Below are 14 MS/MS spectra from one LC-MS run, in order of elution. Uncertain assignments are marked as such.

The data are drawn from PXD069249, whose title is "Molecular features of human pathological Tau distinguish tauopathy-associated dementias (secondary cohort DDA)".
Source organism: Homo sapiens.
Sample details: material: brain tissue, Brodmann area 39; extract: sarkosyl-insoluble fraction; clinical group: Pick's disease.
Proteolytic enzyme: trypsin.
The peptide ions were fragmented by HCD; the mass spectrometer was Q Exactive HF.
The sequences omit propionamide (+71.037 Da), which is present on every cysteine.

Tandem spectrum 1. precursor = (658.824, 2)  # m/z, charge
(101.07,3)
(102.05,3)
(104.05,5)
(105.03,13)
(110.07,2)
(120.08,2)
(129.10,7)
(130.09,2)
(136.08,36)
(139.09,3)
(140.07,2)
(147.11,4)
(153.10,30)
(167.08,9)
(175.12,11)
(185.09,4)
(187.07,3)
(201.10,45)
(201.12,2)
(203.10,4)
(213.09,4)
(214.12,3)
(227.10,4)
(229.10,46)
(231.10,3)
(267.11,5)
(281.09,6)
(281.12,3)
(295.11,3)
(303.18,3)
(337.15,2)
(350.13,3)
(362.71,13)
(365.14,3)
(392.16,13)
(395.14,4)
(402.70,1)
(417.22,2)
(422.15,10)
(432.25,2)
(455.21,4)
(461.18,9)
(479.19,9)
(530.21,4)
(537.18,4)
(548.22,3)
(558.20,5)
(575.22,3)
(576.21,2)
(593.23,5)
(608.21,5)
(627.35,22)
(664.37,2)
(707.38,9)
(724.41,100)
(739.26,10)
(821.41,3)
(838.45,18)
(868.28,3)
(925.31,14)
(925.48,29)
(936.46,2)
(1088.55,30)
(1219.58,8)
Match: PMYSNPPLNGAR [very strong, 99%]
Elemental formula: C57H89N17O17S
Bond coverage: 8 of 11
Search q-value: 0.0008
Assignments: imm. M = 104.05; imm. Y = 136.08; y1 = 175.12; a2 = 201.10; b2 = 229.10; int MY-CO = 267.11; int MY = 295.11; y3 = 303.18; y7^2+ = 362.71; int YSN = 365.14; b3 = 392.16; b4-H2O = 461.18; b4 = 479.19; b5-H2O = 575.22; b5-NH3 = 576.21; b5 = 593.23; y6 = 627.35; y7-NH3 = 707.38; y7 = 724.41; y8 = 838.45; y9 = 925.48; y10 = 1088.55; y11 = 1219.58

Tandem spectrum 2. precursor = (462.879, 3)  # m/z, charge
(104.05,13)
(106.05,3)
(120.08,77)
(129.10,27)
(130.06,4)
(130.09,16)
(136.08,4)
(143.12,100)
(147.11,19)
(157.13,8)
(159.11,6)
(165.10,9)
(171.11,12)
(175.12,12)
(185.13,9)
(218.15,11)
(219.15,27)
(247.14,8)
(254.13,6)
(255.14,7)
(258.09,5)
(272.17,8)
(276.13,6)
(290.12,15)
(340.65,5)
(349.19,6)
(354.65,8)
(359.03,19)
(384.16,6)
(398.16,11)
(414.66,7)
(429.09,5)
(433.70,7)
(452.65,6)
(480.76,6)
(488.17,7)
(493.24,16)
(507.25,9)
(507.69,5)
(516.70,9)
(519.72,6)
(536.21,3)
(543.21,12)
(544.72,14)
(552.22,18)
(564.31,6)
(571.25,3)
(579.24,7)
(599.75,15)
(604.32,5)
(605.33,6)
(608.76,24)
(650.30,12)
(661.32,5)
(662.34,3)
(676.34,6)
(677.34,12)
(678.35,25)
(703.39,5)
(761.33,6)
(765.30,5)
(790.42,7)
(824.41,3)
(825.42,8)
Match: GILAADESVGSMAK plus a calcium ion in place of two protons (+37.947 Da), site not determined [strong, 90%]
Assignments: imm. M = 104.05; y1-H2O = 129.10; y1-NH3 = 130.09; a2 = 143.12; y1 = 147.11; b2 = 171.11; y2 = 218.15; y3 = 349.19; y5 = 493.24; y10-H2O^2+ = 507.69; y10^2+ = 516.70; y11-H2O^2+ = 543.21; y11^2+ = 552.22; b6 = 579.24; y12-H2O^2+ = 599.75; y12^2+ = 608.76

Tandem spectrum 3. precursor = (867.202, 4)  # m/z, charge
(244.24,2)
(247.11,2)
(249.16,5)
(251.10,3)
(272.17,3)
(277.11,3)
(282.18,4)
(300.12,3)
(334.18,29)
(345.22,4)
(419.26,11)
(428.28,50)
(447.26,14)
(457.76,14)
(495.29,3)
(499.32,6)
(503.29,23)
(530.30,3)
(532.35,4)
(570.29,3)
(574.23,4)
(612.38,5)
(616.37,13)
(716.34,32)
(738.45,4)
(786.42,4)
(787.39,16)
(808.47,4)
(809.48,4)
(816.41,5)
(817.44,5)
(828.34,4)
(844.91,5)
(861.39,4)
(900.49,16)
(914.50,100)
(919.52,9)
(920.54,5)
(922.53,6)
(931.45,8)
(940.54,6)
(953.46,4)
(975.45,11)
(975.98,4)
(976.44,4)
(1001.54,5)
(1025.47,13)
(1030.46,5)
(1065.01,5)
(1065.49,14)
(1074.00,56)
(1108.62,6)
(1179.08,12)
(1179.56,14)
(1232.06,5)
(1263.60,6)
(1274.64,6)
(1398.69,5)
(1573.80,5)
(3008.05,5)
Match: VTGIQLLNTPAPLPTSCNPSDMSHGYVTVKPR with an M+1 precursor [strong, 90%]
Elemental formula: C151H246N42O47S2
Bond coverage: 9 of 31
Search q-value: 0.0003
Assignments: y2 = 272.17; int APL = 282.18; int PSD = 300.12; int VTVK = 428.28; int PTSCN = 574.23; b6 = 612.38; y19^3+ = 716.34; y14^2+ = 787.39; y8 = 919.52; b9-H2O = 922.53; y16^2+ = 931.45; b9 = 940.54; y18^2+ = 1025.47; y19-H2O^2+ = 1065.01; y19-NH3^2+ = 1065.49; y19^2+ = 1074.00; b11 = 1108.62; y21^2+ = 1179.08; y14 = 1573.80

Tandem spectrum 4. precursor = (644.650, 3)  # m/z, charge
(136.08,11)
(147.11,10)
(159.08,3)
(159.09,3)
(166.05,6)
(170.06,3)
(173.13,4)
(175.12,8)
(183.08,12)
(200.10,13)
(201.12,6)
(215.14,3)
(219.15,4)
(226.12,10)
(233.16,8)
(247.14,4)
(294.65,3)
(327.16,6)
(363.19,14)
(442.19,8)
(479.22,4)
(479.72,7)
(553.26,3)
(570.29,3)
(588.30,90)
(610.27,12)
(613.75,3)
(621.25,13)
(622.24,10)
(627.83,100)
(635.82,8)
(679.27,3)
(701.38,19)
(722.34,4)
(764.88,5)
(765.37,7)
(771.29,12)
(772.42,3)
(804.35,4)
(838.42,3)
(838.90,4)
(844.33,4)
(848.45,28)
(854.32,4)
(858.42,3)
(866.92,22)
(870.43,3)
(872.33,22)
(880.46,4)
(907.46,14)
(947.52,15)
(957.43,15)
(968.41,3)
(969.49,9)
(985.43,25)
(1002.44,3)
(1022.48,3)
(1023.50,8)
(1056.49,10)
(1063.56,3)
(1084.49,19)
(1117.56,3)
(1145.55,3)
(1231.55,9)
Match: AQGFTEDTIVFLPQTDK + a sodium ion in place of a proton (+21.982 Da) (site open) [strong, 90%]
Assignments: y1 = 147.11; b2-NH3 = 183.08; b2 = 200.10; int TI = 215.14; int VF-CO = 219.15; int PQ = 226.12; int VF = 247.14; y5^2+ = 294.65; int PQT = 327.16; y3 = 363.19; int PQTD = 442.19; y5-H2O = 570.29; y5 = 588.30; y6 = 701.38; y13^2+ = 764.88; b7 = 771.29; y14^2+ = 838.42; y7 = 848.45; b8-H2O = 854.32; y15-NH3^2+ = 858.42; y15^2+ = 866.92; b8 = 872.33; y8 = 947.52; a9 = 957.43; b9-NH3 = 968.41; b9 = 985.43; a10 = 1056.49; b10 = 1084.49; b11 = 1231.55

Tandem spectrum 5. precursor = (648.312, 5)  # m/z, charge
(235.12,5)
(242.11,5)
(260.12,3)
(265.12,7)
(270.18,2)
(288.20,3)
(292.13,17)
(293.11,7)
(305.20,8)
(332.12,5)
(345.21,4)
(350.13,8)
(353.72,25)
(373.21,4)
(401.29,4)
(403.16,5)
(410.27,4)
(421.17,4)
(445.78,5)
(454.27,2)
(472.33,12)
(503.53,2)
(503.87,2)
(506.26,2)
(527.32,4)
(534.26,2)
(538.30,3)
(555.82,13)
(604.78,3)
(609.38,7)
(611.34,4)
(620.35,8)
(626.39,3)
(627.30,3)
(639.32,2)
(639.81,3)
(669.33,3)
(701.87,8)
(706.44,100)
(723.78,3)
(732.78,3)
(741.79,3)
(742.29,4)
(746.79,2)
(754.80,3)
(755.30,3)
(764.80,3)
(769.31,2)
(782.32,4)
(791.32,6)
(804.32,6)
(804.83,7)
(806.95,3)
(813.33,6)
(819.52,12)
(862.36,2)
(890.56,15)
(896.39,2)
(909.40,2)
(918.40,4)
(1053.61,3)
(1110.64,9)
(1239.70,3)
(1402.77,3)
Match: TTGIVM[+15.9949]DSGDGVTHTVPIYEGYALPHAILR and a calcium ion in place of two protons (+37.947 Da), position not fixed by the fragments [weak, 40%]
Assignments: int PH = 235.12; b3-H2O = 242.11; b3 = 260.12; int GIV = 270.18; y2 = 288.20; int GYA = 292.13; y5^2+ = 305.20; int YEG-H2O = 332.12; y6-NH3^2+ = 345.21; int YEG = 350.13; y6^2+ = 353.72; b4 = 373.21; y3 = 401.29; y7^2+ = 410.27; int EGYA = 421.17; y8^2+ = 445.78; b5-H2O = 454.27; y4 = 472.33; y9^2+ = 527.32; y14^3+ = 538.30; y10^2+ = 555.82; y5 = 609.38; y11-H2O^2+ = 611.34; y11^2+ = 620.35; y12^2+ = 701.87; y6 = 706.44; b15-H2O^2+ = 754.80; b15-H2O^2+ isotope = 755.30; y14^2+ = 806.95; b16^2+ = 813.33; y7 = 819.52; y8 = 890.56; b18-H2O^2+ = 909.40; b18^2+ = 918.40; y9 = 1053.61; y10 = 1110.64; y11 = 1239.70; y12 = 1402.77

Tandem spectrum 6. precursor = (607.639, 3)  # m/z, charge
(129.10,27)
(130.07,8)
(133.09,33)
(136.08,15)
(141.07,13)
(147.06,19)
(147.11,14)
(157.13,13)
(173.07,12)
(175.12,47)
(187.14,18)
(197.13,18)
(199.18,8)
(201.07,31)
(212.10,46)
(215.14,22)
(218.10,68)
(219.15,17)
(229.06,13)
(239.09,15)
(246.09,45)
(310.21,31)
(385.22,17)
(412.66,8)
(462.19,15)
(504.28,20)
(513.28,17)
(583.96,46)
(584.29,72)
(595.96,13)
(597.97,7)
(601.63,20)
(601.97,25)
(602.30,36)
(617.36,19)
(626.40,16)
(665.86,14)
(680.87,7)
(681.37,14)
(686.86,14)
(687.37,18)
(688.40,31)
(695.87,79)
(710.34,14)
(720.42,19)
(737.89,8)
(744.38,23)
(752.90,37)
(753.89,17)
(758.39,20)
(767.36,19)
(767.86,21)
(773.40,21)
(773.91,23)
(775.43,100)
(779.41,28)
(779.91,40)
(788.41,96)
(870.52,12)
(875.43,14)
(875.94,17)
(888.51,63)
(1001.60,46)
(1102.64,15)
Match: ACANPAAGSVILLENLR with a calcium ion in place of two protons (+37.947 Da) (unlocalised) [weak, 40%]
Assignments: y1 = 175.12; a2 = 218.10; b2 = 246.09; y3-NH3 = 385.22; y8^2+ = 504.28; y16^3+ = 583.96; y16^3+ isotope = 584.29; p-H2O^3+ = 601.63; p-NH3^3+ = 601.97; p-NH3^3+ isotope = 602.30; y13-H2O^2+ = 686.86; y13-H2O^2+ isotope = 687.37; y13^2+ = 695.87; y14-NH3^2+ = 744.38; y14^2+ = 752.90; y15-H2O^2+ = 779.41; y15-H2O^2+ isotope = 779.91; y15^2+ = 788.41; y16^2+ = 875.43; y16^2+ isotope = 875.94

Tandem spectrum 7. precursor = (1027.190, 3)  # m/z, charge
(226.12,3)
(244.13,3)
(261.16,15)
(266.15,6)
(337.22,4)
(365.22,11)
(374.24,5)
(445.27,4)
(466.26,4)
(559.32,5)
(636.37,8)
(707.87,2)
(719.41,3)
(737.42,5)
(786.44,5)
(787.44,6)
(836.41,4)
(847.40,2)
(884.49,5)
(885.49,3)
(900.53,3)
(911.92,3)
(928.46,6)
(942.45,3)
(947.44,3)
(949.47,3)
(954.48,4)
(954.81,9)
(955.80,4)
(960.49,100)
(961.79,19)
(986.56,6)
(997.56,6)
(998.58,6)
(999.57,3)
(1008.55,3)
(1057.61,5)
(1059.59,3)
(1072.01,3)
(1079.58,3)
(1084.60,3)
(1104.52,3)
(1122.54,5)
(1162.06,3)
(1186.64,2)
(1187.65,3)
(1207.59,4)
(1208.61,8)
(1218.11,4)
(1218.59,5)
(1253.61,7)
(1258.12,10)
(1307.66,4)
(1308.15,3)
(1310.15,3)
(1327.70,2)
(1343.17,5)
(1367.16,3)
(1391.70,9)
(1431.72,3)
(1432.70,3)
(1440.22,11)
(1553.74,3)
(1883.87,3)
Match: TVPPAVTGITFLSGGQSEEEASINLNAINK with a sodium ion in place of a proton (+21.982 Da) (unlocalised) [strong, 90%]
Assignments: y2-NH3 = 244.13; y2 = 261.16; int PPA = 266.15; int VPPA = 365.22; y3 = 374.24; y4 = 445.27; b5 = 466.26; y5 = 559.32; y7 = 786.44; y28^3+ = 960.49; y9 = 986.56; y10 = 1057.61; y20^2+ = 1072.01; b11 = 1084.60; y21^2+ = 1122.54; y23^2+ = 1207.59; y24^2+ = 1258.12; y25^2+ = 1307.66; y26^2+ = 1343.17; y27^2+ = 1391.70; y28-NH3^2+ = 1431.72; y28^2+ = 1440.22; y14 = 1553.74

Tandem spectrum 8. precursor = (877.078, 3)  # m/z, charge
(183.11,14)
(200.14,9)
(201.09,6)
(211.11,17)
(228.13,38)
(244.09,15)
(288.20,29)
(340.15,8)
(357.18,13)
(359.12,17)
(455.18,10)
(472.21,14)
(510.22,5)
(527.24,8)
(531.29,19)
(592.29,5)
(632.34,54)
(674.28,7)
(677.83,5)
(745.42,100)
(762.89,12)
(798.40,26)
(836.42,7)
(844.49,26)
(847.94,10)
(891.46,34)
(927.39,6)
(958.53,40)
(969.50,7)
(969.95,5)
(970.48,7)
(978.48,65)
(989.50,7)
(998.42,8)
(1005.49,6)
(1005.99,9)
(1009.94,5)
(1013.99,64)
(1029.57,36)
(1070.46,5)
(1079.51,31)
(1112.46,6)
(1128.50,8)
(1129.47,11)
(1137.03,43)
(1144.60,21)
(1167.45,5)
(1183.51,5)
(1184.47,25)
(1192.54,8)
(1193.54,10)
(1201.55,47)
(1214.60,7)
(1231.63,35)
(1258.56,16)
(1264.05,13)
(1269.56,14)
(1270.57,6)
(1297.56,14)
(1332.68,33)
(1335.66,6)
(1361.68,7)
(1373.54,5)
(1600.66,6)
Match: no confident match

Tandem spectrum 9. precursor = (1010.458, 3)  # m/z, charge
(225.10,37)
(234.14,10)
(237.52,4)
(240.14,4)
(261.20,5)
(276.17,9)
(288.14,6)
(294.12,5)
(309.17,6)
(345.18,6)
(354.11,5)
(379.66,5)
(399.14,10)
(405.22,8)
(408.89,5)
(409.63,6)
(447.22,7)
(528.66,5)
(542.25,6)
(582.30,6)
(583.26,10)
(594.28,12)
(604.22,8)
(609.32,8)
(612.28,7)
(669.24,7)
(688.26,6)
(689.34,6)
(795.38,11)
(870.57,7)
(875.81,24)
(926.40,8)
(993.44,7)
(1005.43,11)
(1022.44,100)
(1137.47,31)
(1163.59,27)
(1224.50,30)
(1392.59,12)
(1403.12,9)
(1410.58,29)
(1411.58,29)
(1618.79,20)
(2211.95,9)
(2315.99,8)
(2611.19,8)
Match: FKEPPAFGPMCDLLWSDPSEDFGNEK with an M+2 precursor [strong, 90%]
Elemental formula: C137H195N31O43S2
Bond coverage: 8 of 25
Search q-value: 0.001
Assignments: b2 = 276.17; b3 = 405.22; y4 = 447.22; b5-NH3 = 582.30; y5 = 594.28; y9-NH3 = 1005.43; y9 = 1022.44; y10 = 1137.47; y11 = 1224.50; y12-H2O = 1392.59; y12 = 1410.58; y12 isotope = 1411.58

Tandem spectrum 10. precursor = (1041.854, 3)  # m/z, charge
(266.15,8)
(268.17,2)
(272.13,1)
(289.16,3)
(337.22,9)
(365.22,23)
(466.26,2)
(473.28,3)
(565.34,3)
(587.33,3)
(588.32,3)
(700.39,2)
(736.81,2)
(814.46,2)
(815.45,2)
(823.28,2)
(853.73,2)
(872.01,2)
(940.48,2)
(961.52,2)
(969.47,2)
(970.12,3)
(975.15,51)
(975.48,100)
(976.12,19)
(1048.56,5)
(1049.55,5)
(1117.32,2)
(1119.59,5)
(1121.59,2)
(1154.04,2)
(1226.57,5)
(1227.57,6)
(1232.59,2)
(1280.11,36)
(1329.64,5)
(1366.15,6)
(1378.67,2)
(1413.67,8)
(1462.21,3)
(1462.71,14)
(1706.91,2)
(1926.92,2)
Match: TVPPAVPGVTFLSGGQSEEEASFNLNAINR, carrying a sodium ion in place of a proton (+21.982 Da) at an undetermined site [weak, 40%]
Assignments: int PPA = 266.15; int PAV = 268.17; y2-NH3 = 272.13; y2 = 289.16; int VPPA = 365.22; b5 = 466.26; y4 = 473.28; b6 = 565.34; y5 = 587.33; y7 = 814.46; y8 = 961.52; y28^3+ = 975.15; y28^3+ isotope = 975.48; y9 = 1048.56; y10 = 1119.59; y24^2+ = 1280.11; y25^2+ = 1329.64; y27^2+ = 1413.67; y28^2+ = 1462.21

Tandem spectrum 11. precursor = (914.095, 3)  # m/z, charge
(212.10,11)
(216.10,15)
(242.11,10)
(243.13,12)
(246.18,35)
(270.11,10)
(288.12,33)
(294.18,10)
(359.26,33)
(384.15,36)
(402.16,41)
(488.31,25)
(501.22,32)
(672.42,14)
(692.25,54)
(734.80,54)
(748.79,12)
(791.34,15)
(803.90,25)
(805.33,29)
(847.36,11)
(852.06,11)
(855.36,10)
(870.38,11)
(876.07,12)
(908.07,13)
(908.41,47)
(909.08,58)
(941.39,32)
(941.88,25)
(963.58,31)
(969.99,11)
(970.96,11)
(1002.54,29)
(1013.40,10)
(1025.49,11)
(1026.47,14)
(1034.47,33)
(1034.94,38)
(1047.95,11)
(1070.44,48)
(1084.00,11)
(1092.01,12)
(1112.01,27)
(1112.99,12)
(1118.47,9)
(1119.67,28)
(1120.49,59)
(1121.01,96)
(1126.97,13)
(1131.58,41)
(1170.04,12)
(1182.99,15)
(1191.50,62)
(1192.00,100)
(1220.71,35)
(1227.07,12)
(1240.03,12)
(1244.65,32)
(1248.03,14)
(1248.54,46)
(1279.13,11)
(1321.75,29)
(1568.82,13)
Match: no confident match

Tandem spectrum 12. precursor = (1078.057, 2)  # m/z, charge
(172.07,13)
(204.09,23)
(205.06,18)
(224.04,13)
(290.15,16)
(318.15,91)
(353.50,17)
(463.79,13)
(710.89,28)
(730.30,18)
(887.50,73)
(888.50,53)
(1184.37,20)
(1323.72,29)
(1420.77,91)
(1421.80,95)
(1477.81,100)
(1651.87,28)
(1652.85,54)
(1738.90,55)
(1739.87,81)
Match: M[+15.9949]GLVSCGPPPELPLAQVFGR [strong, 90%]
Elemental formula: C96H155N25O27S2
Bond coverage: 8 of 19
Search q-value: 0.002
Assignments: b2 = 205.06; a3 = 290.15; b3 = 318.15; y13^2+ = 710.89; y8 = 887.50; y12 = 1323.72; y13 = 1420.77; y14 = 1477.81; y15 = 1651.87; y16 = 1738.90

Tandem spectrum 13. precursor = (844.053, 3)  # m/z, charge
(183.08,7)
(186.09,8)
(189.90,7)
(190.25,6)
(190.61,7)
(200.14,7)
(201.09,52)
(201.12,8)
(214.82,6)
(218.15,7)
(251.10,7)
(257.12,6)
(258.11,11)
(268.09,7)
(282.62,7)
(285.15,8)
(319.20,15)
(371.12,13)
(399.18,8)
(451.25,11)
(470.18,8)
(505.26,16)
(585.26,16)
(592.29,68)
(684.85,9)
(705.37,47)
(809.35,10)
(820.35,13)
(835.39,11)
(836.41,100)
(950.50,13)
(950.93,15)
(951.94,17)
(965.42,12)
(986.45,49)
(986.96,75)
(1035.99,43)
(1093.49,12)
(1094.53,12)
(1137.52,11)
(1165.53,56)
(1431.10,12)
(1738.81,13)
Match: AEGSDVANAVLDGADCIMLSGETAK with a sodium ion in place of a proton (+21.982 Da); the site is not settled [strong, 90%]
Assignments: b2-H2O = 183.08; int AN = 186.09; y2-H2O = 200.14; b2 = 201.09; y2-NH3 = 201.12; y2 = 218.15; int ANA = 257.12; b3 = 258.11; int VAN = 285.15; y3 = 319.20; y5 = 505.26; y6 = 592.29; y7 = 705.37; y8 = 836.41; y18^2+ = 950.93; y19^2+ = 986.45; y19^2+ isotope = 986.96; y20^2+ = 1035.99; y21^2+ = 1093.49; y23^2+ = 1165.53

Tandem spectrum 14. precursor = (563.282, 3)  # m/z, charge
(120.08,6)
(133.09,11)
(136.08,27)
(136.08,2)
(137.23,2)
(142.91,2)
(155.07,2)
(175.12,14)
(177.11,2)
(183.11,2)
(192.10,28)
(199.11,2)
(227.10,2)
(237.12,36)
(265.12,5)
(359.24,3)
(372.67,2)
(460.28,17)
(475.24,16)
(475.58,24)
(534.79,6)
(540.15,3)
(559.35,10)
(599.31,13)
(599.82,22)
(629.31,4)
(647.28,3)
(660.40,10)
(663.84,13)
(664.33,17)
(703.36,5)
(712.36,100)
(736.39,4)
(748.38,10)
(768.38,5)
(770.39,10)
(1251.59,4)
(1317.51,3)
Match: YTPEEIAMATVTALR with a sodium ion in place of a proton (+21.982 Da); the site is not settled [strong, 90%]
Assignments: imm. Y = 136.08; y1 = 175.12; int TP = 199.11; int PE = 227.10; a2 = 237.12; b2 = 265.12; y3 = 359.24; y4 = 460.28; y13^3+ = 475.24; y13^3+ isotope = 475.58; y5 = 559.35; y11^2+ = 599.31; y6 = 660.40; y12^2+ = 663.84; y13-H2O^2+ = 703.36; y13^2+ = 712.36